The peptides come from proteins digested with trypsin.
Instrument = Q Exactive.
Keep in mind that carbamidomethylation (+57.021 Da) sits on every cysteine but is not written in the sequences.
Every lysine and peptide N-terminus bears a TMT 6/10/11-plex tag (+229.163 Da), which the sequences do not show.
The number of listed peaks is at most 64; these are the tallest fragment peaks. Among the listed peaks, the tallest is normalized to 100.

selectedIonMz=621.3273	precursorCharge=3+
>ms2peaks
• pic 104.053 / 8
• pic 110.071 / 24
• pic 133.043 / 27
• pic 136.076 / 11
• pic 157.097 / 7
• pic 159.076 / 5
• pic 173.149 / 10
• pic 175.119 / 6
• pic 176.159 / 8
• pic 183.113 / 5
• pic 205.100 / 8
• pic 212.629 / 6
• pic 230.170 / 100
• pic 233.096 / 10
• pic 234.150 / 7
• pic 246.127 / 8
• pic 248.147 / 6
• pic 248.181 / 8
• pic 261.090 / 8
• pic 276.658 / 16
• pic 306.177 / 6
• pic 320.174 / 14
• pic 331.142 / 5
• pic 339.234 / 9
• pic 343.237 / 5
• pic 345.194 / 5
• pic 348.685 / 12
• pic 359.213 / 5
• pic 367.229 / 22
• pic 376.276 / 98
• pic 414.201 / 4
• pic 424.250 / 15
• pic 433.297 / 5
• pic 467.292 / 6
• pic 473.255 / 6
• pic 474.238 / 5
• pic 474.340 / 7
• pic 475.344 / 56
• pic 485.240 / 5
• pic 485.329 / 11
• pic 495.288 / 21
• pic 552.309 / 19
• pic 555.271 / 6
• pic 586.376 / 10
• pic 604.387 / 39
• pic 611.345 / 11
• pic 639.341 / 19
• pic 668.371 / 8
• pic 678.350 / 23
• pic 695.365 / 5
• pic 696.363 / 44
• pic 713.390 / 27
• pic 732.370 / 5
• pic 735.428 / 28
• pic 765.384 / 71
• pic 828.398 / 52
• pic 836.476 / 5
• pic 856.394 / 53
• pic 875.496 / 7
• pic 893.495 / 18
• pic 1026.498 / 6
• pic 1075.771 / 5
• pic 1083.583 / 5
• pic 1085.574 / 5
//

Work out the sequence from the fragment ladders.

A neutral mass of 1860.960 Da follows from the precursor at m/z 621.3273 with charge 3+.

y ions read from the C-terminal end; the starting point is water plus a proton (19.018):
y1 376.276: +357.258 = K(+229.16)
y2 475.344: +99.068 = V
y3 604.387: +129.043 = E
y4 735.428: +131.041 = M
y5 836.476: +101.048 = T
y6 893.495: +57.019 = G
Mass difference, last y ion to MH+: 968.47 = a stretch that the mass alone does not identify

b series read N-terminus first; origin at a proton (1.007):
b1 367.229: +366.222 = H with the terminal +229.16
b2 424.250: +57.021 = G
b3 495.288: +71.038 = A
b4 552.309: +57.021 = G
b5 639.341: +87.032 = S
b6 696.363: +57.022 = G
b7 856.394: +160.031 = C(+57.02)
b9 1026.498: +170.104 = a gap, perhaps A + V, or G + L/I

Across the two ladders, b 856.394 to the complement of y 893.495: 113.09 = L/I

The peptide HGAGSGCLGTMEVK is the match, with a theoretical mass of 1860.959 Da. The steps do not tell L from I, so the letters chosen there are not shown by the ladders.

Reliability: 99%
Annotated peaks:
230.170 whole tag
376.276 y1
475.344 y2
856.394 b7
828.398 a7
696.363 b6
604.387 y3
735.428 y4
133.043 imm(C(cam))
110.071 imm(H)
678.350 b6-H2O
367.229 b1
495.288 b3
552.309 b4
639.341 b5
893.495 y6
276.658 b4++
424.250 b2
320.174 b5++
348.685 b6++
611.345 a5
586.376 y3-H2O
233.096 int(TM)
339.234 a1
261.090 int(ME)
104.053 imm(M)
668.371 a6
205.100 int(TM-CO)
1026.498 b9
212.629 b2++
555.271 b10-H2O++
467.292 a3
248.147 b3++
331.142 int(GCL)
359.213 y4-H2O++
485.240 b8++
836.476 y5
159.076 int(GT)